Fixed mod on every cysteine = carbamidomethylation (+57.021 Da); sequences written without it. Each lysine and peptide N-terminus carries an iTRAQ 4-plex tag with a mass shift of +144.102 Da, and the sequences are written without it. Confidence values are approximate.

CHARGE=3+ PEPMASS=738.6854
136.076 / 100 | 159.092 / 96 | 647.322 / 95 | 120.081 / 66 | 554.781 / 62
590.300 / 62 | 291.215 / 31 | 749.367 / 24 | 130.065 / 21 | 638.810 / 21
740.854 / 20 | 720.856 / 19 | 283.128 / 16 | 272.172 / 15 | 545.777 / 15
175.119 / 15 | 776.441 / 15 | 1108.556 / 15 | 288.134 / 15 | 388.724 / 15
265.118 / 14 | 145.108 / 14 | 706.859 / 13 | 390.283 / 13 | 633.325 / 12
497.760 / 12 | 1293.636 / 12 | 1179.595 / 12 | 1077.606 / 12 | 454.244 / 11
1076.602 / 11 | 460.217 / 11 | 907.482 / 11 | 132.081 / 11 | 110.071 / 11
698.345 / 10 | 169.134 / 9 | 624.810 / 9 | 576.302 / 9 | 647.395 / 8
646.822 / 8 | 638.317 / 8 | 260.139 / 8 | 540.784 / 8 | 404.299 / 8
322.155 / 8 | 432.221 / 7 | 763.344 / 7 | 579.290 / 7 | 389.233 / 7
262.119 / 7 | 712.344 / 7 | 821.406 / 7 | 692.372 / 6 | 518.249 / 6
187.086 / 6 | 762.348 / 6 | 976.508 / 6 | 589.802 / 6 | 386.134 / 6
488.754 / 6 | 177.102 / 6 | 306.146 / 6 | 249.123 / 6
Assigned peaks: 283.128 [y2 +YT], 647.395 [b3 +TKE], 776.441 [b4 +E], 388.724 [b4++], 907.482 [b5 +M], 454.244 [b5++], 497.760 [b6++ +S], 1108.556 [b7 +N], 554.781 [b7++], 1179.595 [b8 +A], 590.300 [b8++], 1293.636 [b9 +N], 647.322 [b9++], 720.856 [b10++ +F], 749.367 [b11++ +G], 265.118 [y2-H2O], 976.508 [b6-H2O], 488.754 [b6-H2O++], 545.777 [b7-H2O++], 638.317 [b9-H2O++], 638.810 [b9-NH3++], 712.344 [b10-NH3++], 740.854 [b11-NH3++], 249.123 [internal FT], 260.139 [internal TW-CO], 262.119 [internal NF], 288.134 [internal TW], 306.146 [internal GFT], 120.081 [F immonium], 136.076 [Y immonium], 159.092 [W immonium], 145.108 [whole tag]
Likeliest peptide: TKEEMSNANFGFTWYT, 0.99
Modified residues: only the fixed ones
Molecular formula: C95[13C]6H144N22[15N]2O30S
Theoretical neutral mass: 2213.0343 Da
Mass error: +0.0 ppm
Share of listed intensity explained: 71%
Bonds covered: 10 of 15
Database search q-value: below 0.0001
Observed mass: 2213.034 Da

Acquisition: The sample analysed here came from Mus musculus. Sample details: material: sperm; itraq mix: Cmtm4 knockout and wild type. The enzyme used for digestion was trypsin. The spectra were recorded on Q Exactive.